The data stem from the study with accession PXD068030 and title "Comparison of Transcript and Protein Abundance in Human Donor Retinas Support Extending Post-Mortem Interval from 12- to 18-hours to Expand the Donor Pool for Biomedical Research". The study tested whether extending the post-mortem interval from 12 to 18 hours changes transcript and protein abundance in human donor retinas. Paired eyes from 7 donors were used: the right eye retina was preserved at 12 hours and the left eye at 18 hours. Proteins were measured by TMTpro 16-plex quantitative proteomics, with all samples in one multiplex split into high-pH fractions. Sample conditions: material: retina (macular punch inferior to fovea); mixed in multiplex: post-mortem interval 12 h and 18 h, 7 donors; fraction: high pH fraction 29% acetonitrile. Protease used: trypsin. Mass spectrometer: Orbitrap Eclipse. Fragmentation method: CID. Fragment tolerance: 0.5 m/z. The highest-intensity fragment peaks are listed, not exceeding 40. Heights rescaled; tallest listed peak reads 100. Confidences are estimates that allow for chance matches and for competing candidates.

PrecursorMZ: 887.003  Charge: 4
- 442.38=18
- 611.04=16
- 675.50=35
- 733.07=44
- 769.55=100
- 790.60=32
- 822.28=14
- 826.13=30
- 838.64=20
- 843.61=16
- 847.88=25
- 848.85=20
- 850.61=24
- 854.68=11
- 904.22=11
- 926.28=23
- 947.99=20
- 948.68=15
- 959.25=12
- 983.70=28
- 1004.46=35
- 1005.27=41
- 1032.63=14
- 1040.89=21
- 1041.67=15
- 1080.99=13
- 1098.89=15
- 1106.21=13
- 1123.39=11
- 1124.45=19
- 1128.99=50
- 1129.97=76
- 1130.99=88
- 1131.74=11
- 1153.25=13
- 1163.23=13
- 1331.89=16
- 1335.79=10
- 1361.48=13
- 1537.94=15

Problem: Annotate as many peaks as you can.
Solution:
- y(2)++, 442.38
- b(5)++, 611.04
- b(6)++, 675.50
- b(7)++ or y(14)+++, 733.07
- y(8)++, 769.55
- b(8)++, 790.60
- y(9)++, 826.13
- b(9)++, 847.88
- y(11)++, 926.28
- b(11)++, 947.99
- y(12)++, 983.70
- b(12)++, 1004.46
- y(13)++, 1040.89
- y(14)++, 1098.89
- b(15)++, 1153.25
- y(15)++, 1163.23
- b(18)++ or b(6)-H2O+, 1331.89
- y(18)++, 1361.48
- y(8)+, 1537.94

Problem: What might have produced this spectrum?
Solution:
1. [+304.2071]-SK[+304.2071]PWLEDDDSLLPAEIEDK[+304.2071]K[+304.2071], 0.99

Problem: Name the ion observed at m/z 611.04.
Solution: Assignment for m/z 611.04: b(5)++, i.e. the first 5 residues (SKPWL), charge 2+.

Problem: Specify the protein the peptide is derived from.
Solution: Interphotoreceptor matrix proteoglycan 2 (IMPG2, Q9BZV3), residues 629 to 648.

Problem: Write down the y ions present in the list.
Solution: y2, y8, y9, y11, y12, y13, y14, y15 and y18.

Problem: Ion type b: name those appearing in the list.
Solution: b5, b6, b8, b9, b11, b12 and b15.